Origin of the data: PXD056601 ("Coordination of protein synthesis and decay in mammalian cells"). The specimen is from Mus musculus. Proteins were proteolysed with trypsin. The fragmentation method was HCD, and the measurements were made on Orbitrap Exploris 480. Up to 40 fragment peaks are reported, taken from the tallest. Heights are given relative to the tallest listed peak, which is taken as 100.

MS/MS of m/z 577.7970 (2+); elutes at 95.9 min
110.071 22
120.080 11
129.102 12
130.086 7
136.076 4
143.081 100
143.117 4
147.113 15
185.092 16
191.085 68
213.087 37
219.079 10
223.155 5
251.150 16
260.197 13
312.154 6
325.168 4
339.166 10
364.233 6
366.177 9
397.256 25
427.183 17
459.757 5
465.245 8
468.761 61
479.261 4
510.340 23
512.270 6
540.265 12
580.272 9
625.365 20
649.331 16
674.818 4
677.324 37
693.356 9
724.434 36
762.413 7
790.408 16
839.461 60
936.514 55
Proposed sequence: SMPDVDLHIK
How sure: 50%
Also possible: SMPDVDLHLK (50%)
These differ only by I and L, which have the same mass.
Neutral mass: 1153.579 Da
Explained peaks under the best match: 191.09: a(2), 468.76: y(8)^2, 839.46: y(7), 936.51: y(8), 213.09: internal PD, 677.32: internal PDVDLH, 724.43: y(6), 397.26: y(3), 510.34: y(4), 110.07: imm(H), 625.37: y(5), 427.18: internal PDVD, 251.15: internal LH, 185.09: internal PD-CO, 147.11: y(1), 260.20: y(2), 129.10: y(1)-H2O, 540.27: internal PDVDL, 219.08: b(2), 366.18: internal DLH, 465.25: internal VDLH, 130.09: y(1)-NH3, 312.15: internal PDV, 364.23: internal LHI, 459.76: y(8)-H2O^2, 223.16: internal LH-CO, 479.26: internal DLHI